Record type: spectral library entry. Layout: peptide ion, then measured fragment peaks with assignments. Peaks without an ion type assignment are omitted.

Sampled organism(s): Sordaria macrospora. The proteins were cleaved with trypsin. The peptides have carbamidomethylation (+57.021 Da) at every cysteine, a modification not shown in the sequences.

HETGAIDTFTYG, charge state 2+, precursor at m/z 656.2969
(110.071,11) <H immonium>
(120.081,54) <F immonium>
(136.076,100) <Y immonium>
(231.112,10) <internal TF-H2O>
(237.123,17) <internal TY-CO>
(239.102,42) <y_2>
(247.109,5) <internal TY-H2O>
(249.125,4) <internal TF>
(265.118,26) <internal TY>
(267.109,13) <b_2>
(340.148,5) <y_3>
(404.188,8) <b_8-H2O^2>
(413.189,6) <b_8^2>
(496.214,19) <b_5>
(609.299,20) <b_6>
(706.315,4) <b_7-H2O>
(724.325,29) <b_7>
(807.367,22) <b_8-H2O>
(825.371,26) <b_8>
(954.421,6) <b_9-H2O>
(972.444,15) <b_9>
(1055.483,29) <b_10-H2O>
(1073.485,12) <b_10>
Confidence: firm

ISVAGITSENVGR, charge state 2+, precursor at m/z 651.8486
(143.118,5) <internal VA-CO>
(171.113,5) <internal VA>
(173.129,8) <a_2>
(183.113,6) <b_2-H2O>
(187.108,5) <internal SV>
(201.123,22) <b_2>
(228.135,7) <internal VAG>
(258.146,8) <internal SVA>
(282.181,34) <b_3-H2O>
(300.192,10) <b_3>
(315.166,8) <internal SVAG>
(445.254,8) <y_4>
(574.292,7) <y_5>
(661.326,32) <y_6>
(762.373,89) <y_7>
(875.458,23) <y_8>
(932.476,100) <y_9>
(1003.515,77) <y_10>
(1102.584,13) <y_11>
(1189.618,12) <y_12>
Confidence: good

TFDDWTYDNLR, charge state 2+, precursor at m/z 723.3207
(120.081,22) <F immonium>
(136.076,4) <Y immonium>
(159.092,10) <W immonium>
(175.119,10) <y_1>
(221.128,100) <a_2>
(249.123,18) <b_2>
(263.102,4) <internal FD>
(364.150,8) <b_3>
(378.130,5) <internal FDD>
(402.245,20) <y_3>
(479.175,6) <b_4>
(517.273,9) <y_4>
(680.338,23) <y_5>
(781.385,42) <y_6>
(967.463,19) <y_7>
(968.466,20) <y_7 13C>
(1082.492,7) <y_8>
(1197.519,11) <y_9>
Confidence: firm

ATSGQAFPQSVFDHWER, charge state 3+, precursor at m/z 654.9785
(145.097,24) <a_2>
(155.082,29) <b_2-H2O>
(173.092,24) <b_2>
(175.119,25) <y_1>
(186.088,13) <internal GQ>
(226.118,33) <internal PQ>
(257.123,16) <internal GQA>
(273.119,22) <internal SGQ>
(313.149,13) <internal PQS>
(344.157,23) <internal SGQA>
(627.299,76) <y_4>
(650.808,54) <y_10^2>
(724.341,14) <y_11^2>
(742.324,15) <y_5>
(889.393,70) <y_6>
(988.458,22) <y_7>
(1075.496,66) <y_8>
(1186.524,30) <y_9-NH3>
(1204.557,14) <b_12-NH3>
(1300.605,100) <y_10>
(1629.745,15) <y_13-NH3>
Confidence: good

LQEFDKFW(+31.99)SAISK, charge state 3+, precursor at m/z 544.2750
(120.081,31) <F immonium>
(129.102,79) <y_1-H2O>
(130.086,16) <y_1-NH3>
(147.112,36) <y_1>
(201.123,15) <y_4-NH3^2>
(216.133,25) <y_2-H2O>
(225.122,37) <b_2-NH3>
(234.144,100) <y_2>
(242.149,45) <b_2>
(244.128,13) <internal DK>
(347.227,17) <y_3>
(499.768,11) <y_8^2>
(505.299,24) <y_5>
(630.817,15) <y_10^2>
(686.335,19) <y_11-H2O^2>
(706.336,10) <y_6-NH3>
(723.369,27) <y_6>
(750.364,8) <y_12-H2O^2>
(870.436,62) <y_7>
(998.516,16) <y_8>
(1113.554,20) <y_9>
(1260.611,6) <y_10>
(1389.674,30) <y_11>
(1500.695,50) <y_12-NH3>
Confidence: good